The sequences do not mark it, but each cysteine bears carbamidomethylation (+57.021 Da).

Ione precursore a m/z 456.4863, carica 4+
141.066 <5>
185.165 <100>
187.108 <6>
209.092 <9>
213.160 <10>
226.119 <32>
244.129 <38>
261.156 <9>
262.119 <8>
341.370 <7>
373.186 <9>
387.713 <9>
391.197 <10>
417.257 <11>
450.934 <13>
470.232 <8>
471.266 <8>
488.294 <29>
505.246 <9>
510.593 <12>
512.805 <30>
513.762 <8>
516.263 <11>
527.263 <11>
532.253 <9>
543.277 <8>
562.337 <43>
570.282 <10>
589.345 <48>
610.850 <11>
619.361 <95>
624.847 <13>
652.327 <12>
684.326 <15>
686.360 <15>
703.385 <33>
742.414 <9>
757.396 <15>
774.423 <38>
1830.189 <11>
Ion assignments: 185.165 [a2]; 213.160 [b2]; 244.129 [y2-NH3]; 261.156 [y2]; 262.119 [internal-FN]; 387.713 [y7++]; 391.197 [internal-DKF]; 417.257 [y3]; 471.266 [y4-NH3]; 488.294 [y4]; 589.345 [y5]; 652.327 [y12-CH4SO++]; 684.326 [y12++]; 686.360 [y6-NH3]; 703.385 [y6]; 757.396 [y7-NH3]; 774.423 [y7]
Best candidate: LVDKFNQGM[+15.9949]ANTARKN
Match confidence: 0.99
Monoisotopic mass: 1821.9156 Da
Share of listed intensity explained: 52%
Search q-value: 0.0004
Protein: Protein disulfide isomerase Creld2 (Creld2, Q9CYA0)
Residues: 35-50
Measured neutral mass: 1821.916 Da
Order not fixed by the main ion series: L1-V2, D3-K4, F5-M9, K15-N16

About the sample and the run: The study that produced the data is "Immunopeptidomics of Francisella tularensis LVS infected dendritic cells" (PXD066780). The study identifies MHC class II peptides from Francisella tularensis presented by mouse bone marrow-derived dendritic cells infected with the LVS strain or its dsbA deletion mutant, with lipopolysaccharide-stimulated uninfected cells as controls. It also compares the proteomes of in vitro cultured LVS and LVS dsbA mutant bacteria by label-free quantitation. The experiment did not involve protease digestion of the sample. Spectra were acquired on Q Exactive.